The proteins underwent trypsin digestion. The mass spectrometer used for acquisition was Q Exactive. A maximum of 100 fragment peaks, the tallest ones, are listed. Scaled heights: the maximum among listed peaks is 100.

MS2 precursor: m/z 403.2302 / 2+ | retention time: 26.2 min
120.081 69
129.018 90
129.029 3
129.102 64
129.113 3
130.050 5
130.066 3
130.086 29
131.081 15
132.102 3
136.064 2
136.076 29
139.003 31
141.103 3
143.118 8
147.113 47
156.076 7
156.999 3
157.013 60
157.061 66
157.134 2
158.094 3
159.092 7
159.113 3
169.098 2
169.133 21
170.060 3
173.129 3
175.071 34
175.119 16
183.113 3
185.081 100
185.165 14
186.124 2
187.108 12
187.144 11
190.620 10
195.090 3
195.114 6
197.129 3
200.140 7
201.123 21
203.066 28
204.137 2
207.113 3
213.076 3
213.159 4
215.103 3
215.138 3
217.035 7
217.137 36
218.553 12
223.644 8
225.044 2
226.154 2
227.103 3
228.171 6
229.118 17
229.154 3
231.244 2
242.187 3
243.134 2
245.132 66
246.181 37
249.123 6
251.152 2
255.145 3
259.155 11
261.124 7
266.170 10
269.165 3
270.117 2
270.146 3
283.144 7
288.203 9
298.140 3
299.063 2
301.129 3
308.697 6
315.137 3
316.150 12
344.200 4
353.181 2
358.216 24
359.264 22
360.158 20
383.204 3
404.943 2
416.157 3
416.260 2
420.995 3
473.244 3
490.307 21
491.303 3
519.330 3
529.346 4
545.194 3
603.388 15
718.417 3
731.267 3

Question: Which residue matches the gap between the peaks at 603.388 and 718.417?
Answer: A gap of 115.029 fits aspartate (D), residue mass 115.027.

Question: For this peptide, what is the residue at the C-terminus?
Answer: It is lysine (K).

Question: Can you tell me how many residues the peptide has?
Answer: 7 residues in total.

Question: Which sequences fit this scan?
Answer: {"SDLMLVK": "90%"}

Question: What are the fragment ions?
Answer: 129.10 (y1-H2O); 130.09 (y1-NH3); 147.11 (y1); 175.07 (a2); 203.07 (b2); 228.17 (y2-H2O); 229.15 (y2-NH3); 246.18 (y2); 298.14 (b3-H2O); 316.15 (b3); 359.26 (y3); 490.31 (y4); 603.39 (y5); 718.42 (y6)

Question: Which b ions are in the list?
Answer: b2 and b3.

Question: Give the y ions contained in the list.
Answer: y1, y2, y3, y4, y5 and y6.

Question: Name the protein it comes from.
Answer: UTP--glucose-1-phosphate uridylyltransferase (AA0117_g7352, A0A177DF97, Alternaria alternata), residues 414 to 420; it is shared, with other genes numbering 1.

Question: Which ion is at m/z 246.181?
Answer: m/z 246.181 represents y2, namely the last 2 residues (VK), charge 1+.